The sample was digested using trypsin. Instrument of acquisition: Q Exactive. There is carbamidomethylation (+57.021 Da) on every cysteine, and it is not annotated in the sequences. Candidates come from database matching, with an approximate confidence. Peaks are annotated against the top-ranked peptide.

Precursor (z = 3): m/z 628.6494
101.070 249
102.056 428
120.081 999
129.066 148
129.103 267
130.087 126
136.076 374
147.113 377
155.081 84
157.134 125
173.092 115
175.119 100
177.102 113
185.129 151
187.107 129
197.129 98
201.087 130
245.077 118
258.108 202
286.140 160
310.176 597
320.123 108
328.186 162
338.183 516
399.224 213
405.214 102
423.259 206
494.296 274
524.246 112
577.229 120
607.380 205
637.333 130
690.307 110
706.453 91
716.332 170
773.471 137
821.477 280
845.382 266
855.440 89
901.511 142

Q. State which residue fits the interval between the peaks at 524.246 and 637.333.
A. Measured gap 113.087 versus residue mass 113.084: a match to leucine or isoleucine (L/I).

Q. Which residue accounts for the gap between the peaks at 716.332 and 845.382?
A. The separation is 129.050, consistent with glutamate (E) at residue mass 129.043.

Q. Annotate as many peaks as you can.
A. 120.081 -> Imm-F | 338.183 -> y2 | 102.056 -> Imm-E | 136.076 -> Imm-Y | 845.382 -> b7 | 716.332 -> b6 | 637.333 -> y5 | 201.087 -> b2 | 173.092 -> a2 | 524.246 -> y4 | 175.119 -> y1 | 855.440 -> y7

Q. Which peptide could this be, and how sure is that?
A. AERFPDELAAFLADYR (99%)
Further peaks fit a co-eluting peptide: IDGFQELGAEDVLAIYK, charge 3, m/z 627.66; its peaks: 147.113 -> y1 | 286.140 -> b3 | 310.176 -> y2 | 423.259 -> y3 | 494.296 -> y4 | 607.380 -> y5 | 690.307 -> b6 | 706.453 -> y6 | 821.477 -> y7